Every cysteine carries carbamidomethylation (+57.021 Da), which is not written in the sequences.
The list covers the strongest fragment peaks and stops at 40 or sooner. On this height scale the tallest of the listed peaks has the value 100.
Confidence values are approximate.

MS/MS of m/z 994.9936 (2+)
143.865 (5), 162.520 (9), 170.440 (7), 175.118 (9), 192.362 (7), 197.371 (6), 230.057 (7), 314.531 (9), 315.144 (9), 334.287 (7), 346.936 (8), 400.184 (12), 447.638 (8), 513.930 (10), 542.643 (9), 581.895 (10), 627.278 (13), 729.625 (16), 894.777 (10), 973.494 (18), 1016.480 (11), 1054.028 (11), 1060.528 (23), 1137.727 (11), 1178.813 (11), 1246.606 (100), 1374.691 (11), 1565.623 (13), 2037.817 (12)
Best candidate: DNLGMLVWSPNQSLSEAK
How sure: 0.60
Alternative assignments: none close
Peak labels:
143.865 5 none
162.520 9 none
170.440 7 none
175.118 9 none
192.362 7 none
197.371 6 none
230.057 7 none
314.531 9 none
315.144 9 none
334.287 7 none
346.936 8 none
400.184 12 b4+
447.638 8 none
513.930 10 none
542.643 9 none
581.895 10 none
627.278 13 b6-NH3+
729.625 16 none
894.777 10 none
973.494 18 y9+
1016.480 11 b9+
1054.028 11 none
1060.528 23 y10+
1137.727 11 none
1178.813 11 none
1246.606 100 y11+
1374.691 11 none
1565.623 13 none
2037.817 12 none

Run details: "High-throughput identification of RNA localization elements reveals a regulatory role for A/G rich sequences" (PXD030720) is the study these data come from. Organism(s): Mus musculus. Conditions of this sample: material: RNA pull-down eluate from differentiated neuronal cell lysate; extract: desthiobiotinylated RNA affinity purification. Proteins were proteolysed with trypsin. Instrument used: Q Exactive HF. The peak lists were processed by MaxQuant, which moves fragments of known charge to their 1+ m/z.